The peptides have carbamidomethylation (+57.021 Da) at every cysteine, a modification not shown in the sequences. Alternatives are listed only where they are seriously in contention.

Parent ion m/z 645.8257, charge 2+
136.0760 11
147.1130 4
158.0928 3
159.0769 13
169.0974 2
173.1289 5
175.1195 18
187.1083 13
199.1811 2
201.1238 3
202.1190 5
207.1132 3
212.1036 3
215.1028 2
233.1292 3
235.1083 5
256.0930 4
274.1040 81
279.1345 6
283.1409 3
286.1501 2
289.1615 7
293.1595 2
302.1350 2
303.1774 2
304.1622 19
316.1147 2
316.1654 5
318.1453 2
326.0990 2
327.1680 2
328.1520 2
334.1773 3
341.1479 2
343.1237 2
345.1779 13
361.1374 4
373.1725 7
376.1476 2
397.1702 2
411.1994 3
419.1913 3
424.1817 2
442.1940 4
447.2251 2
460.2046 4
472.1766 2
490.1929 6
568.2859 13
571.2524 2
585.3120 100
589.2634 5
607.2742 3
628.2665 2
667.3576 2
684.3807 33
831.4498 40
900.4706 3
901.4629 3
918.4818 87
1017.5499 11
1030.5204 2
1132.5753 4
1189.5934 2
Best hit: TGDVSFVPNAQR, confident
Mods: none
Formula: C55H87N17O19
Matched intensity: 81%
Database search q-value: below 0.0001
Protein: Collagen IV NC1 domain-containing protein (A0A8R2LTC3)
Position in protein: 1762-1773
Precursor neutral mass: 1289.637 Da
Order not shown by the fragments: P8-A10
Peak annotations:
175.1195	y1
303.1774	y2
585.3120	y5
684.3807	y6
831.4498	y7
918.4818	y8
1017.5499	y9
1132.5753	y10
1189.5934	y11
159.0769	b2
274.1040	b3
373.1725	b4
460.2046	b5
607.2742	b6
158.0928	y1-NH3
286.1501	y2-NH3
568.2859	y5-NH3
667.3576	y6-NH3
334.1773	y6-NH3++
900.4706	y8-H2O
901.4629	y8-NH3
256.0930	b3-H2O
442.1940	b5-H2O
589.2634	b6-H2O
345.1779	a4
169.0974	int. VS-H2O
187.1083	int. VS
207.1132	int. SF-CO
212.1036	int. PN
215.1028	int. DV
235.1083	int. SF
283.1409	int. PNA
302.1350	int. DVS
411.1994	int. PNAQ

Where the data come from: Organism(s): Bombyx mori. Recorded for this sample: material: whole animal; time: pupa, day 3 post-pupation; stage: pupa. The digestion used trypsin. Instrument: Orbitrap Exploris 480, HCD.